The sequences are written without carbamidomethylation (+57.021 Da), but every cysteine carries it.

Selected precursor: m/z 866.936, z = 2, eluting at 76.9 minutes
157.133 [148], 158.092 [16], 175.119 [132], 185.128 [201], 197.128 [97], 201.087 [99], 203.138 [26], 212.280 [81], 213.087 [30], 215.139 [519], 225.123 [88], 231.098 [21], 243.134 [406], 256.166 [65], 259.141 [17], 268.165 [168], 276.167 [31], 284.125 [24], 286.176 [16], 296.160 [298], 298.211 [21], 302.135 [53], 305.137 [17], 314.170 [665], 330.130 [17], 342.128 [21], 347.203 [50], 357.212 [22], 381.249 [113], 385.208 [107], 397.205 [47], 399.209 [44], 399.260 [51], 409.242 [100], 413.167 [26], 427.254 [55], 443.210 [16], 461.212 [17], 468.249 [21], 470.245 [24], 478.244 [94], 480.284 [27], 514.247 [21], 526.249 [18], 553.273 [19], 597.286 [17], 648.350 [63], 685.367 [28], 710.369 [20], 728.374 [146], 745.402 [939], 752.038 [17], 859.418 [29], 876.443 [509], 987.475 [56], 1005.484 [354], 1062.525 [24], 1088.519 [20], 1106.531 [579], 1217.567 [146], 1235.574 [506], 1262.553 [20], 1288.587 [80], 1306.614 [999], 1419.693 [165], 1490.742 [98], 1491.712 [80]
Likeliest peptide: EIAIAETEMPGLMATR, 0.99
Molecular formula: C73H125N19O25S2
Intensity explained: 89%
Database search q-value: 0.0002
From protein: Adenosylhomocysteinase (ahcY, A0A1I7MV39)
Location: 22-37
Observed mass: 1731.857 Da
Fragment annotation: y1 = 175.119, y2 = 276.167, y3 = 347.203, y4 = 478.244, y6 = 648.350, y7 = 745.402, y8 = 876.443, y9 = 1005.484, y10 = 1106.531, y11 = 1235.574, y12 = 1306.614, y13 = 1419.693, y14 = 1490.742, b2 = 243.134, b3 = 314.170, b4 = 427.254, y1-NH3 = 158.092, y2-NH3 = 259.141, y4-NH3 = 461.212, y8-NH3 = 859.418, y9-H2O = 987.475, y10-H2O = 1088.519, y11-H2O = 1217.567, b2-H2O = 225.123, b3-H2O = 296.160, b4-H2O = 409.242, b5-H2O = 480.284, b7-H2O = 710.369, a2 = 215.139, a3 = 286.176, a4 = 399.260, IA-CO internal = 157.133, IA internal = 185.128, AE internal = 201.087, ET-H2O internal = 213.087, ET internal = 231.098, AIA internal = 256.166, PGL internal = 268.165, AET-H2O internal = 284.125, IAI internal = 298.211, AET internal = 302.135, AIAE internal = 385.208, MPGL internal = 399.209, PGLMA internal = 470.245

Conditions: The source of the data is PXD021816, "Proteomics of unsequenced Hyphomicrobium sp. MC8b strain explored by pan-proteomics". The sample originates from Hyphomicrobium sp. MC8b. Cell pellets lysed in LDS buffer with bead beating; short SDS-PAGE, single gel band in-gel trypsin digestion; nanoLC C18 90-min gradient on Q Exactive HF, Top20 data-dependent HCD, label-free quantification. Recorded for this sample: strain: MC8b; material: cells; medium: mineral minimal medium; time: exponential phase; genome: PRJEB40967. Digest: trypsin. Note that the instrument was Q Exactive HF.